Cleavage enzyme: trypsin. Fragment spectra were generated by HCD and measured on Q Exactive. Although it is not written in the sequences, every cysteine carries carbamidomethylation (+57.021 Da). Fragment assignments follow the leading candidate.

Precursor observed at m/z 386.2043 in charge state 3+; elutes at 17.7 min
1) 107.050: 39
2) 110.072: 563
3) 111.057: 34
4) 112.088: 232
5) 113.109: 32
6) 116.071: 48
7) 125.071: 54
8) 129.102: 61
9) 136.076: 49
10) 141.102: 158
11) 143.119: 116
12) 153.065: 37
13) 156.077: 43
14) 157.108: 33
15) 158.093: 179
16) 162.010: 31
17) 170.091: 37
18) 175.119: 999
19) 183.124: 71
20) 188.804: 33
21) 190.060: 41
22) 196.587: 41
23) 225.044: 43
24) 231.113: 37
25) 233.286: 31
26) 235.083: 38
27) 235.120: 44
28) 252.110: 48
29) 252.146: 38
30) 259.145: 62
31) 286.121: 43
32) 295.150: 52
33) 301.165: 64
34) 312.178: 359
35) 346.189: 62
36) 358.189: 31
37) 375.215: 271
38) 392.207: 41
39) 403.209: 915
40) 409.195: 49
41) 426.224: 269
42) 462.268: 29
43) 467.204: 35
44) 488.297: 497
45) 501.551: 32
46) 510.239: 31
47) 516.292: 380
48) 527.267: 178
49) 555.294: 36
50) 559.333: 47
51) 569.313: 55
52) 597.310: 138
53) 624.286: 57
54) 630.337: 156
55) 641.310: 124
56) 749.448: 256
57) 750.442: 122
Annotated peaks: 175.119 -> y1 +R | 312.178 -> y2 +H | 426.224 -> y3 +N | 527.267 -> y4 +T | 641.310 -> y5 +N | 183.124 -> b1 +(+26)-R | 346.189 -> b2 +Y | 403.209 -> b3 +G | 516.292 -> b4 +L | 630.337 -> b5 +N | 157.108 -> y1-H2O | 158.093 -> y1-NH3 | 295.150 -> y2-NH3 | 409.195 -> y3-NH3 | 510.239 -> y4-NH3 | 624.286 -> y5-NH3 | 375.215 -> a3 | 488.297 -> a4 | 252.110 -> internal NH | 110.072 -> immonium H | 112.088 -> immonium R-NH3 | 136.076 -> immonium Y
Sequences that fit: {"(+26)-RYGLNTNHR": "fairly confident, 85%"}
Modified residues: an acetaldehyde adduct on the N-terminus; Theoretical neutral mass: 1155.5897 Da; Mass error: +1.2 ppm; Neutral mass: 1155.591 Da; Order not fixed by the main ion series: none